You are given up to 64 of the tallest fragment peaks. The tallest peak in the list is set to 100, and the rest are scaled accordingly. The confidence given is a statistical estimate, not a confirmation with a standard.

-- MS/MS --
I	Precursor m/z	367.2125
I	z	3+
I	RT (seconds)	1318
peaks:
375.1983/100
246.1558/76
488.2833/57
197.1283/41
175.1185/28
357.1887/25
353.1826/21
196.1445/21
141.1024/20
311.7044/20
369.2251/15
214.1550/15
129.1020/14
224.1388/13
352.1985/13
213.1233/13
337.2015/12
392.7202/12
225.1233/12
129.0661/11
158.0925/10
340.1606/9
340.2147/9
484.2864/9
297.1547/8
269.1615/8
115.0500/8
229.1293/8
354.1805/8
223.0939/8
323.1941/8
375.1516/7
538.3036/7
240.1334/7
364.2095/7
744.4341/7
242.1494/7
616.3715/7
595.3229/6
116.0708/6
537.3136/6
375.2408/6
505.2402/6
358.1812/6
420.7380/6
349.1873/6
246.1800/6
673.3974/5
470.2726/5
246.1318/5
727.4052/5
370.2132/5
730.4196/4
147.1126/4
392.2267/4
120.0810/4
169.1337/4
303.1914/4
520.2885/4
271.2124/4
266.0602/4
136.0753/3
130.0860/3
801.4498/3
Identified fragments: y1+ (175.1185), y2+ (246.1558), y3+ (375.1983), y4+ (488.2833), y5+ (730.4196), b2+ (242.1494), y1-NH3+ (158.0925), y2-NH3+ (229.1293), y3-H2O+ (357.1887), y4-H2O+ (470.2726), y6-H2O++ (420.7380), b2-H2O+ (224.1388), b2-NH3+ (225.1233), b3-H2O+ (352.1985), b3-NH3+ (353.1826), b4-NH3+ (595.3229), a2+ (214.1550), internal IQK[GG] (484.2864)
Possible peptides:
  QIQK[GG]LEAR [0.50]
  QLQK[GG]LEAR [0.50]
These differ only by I and L, which have the same mass.

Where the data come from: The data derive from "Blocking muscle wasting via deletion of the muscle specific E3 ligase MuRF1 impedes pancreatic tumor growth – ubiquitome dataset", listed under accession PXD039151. In terms of species, the sample is from Mus musculus. Tibialis anterior muscles pooled per group (3-6 mice), proteins extracted and trypsin digested, diGly (K-ε-GG) peptides enriched with the PTMScan Ubiquitin Remnant Motif kit, LC-MS/MS on Orbitrap Fusion Lumos. Proteins were subjected to digestion with trypsin. The instrument was Orbitrap Fusion Lumos, and the fragmentation method was HCD.